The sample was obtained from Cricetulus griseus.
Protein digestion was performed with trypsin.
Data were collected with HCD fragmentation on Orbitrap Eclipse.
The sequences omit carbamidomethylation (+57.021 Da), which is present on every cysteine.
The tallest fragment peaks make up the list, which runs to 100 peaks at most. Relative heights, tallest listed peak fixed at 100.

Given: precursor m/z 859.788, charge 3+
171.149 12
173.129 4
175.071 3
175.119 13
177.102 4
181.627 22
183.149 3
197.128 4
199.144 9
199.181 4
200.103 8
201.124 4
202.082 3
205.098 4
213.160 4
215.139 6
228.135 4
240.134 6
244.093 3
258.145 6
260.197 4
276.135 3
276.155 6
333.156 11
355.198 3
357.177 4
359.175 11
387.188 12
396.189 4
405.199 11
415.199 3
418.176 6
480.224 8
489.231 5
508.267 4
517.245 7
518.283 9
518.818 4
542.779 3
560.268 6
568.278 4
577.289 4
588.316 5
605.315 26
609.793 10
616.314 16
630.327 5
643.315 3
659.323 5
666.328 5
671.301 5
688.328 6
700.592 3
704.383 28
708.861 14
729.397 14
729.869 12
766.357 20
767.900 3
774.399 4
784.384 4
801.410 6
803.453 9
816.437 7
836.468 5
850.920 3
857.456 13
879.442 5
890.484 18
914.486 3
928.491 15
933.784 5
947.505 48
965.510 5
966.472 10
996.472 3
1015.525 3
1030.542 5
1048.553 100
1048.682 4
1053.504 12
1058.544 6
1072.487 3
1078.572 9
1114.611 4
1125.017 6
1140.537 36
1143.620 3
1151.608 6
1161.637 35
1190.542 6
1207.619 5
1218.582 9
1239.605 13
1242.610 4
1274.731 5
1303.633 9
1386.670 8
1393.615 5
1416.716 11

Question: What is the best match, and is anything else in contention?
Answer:
* VVCSGLLQASSSNLITGSVVSIEEK [0.99]

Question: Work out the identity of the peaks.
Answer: a2 (171.149), internal SI-CO (173.129), internal SS (175.071), internal IT-H2O (197.128), b2 (199.144), internal QA (200.103), internal SI (201.124), internal SN (202.082), internal IT (215.139), internal NL (228.135), y2-H2O (258.145), y2 (276.155), b3 (359.175), y3-H2O (387.188), y3 (405.199), internal CSGL (418.176), y4 (518.283), a6 (588.316), y5 (605.315), b6 (616.314), y6 (704.383), b7 (729.397), y7 (803.453), y16-H2O²⁺ (816.437), b8 (857.456), y8 (890.484), b9 (928.491), y9 (947.505), b10 (1015.525), y10-H2O (1030.542), y10 (1048.553), y11-H2O (1143.620), y11 (1161.637), y12 (1274.731), b13 (1303.633), b14 (1416.716)

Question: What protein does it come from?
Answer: Prenylcysteine oxidase 1 (Pcyox1, G3HXK8), residues 256 to 280.

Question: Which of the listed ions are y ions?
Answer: y2, y3, y4, y5, y6, y7, y8, y9, y10, y11 and y12.

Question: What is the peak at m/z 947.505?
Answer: Peak m/z 947.505 -> y9: the last 9 residues (GSVVSIEEK), charge 1+.

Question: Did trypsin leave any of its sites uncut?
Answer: Zero missed sites.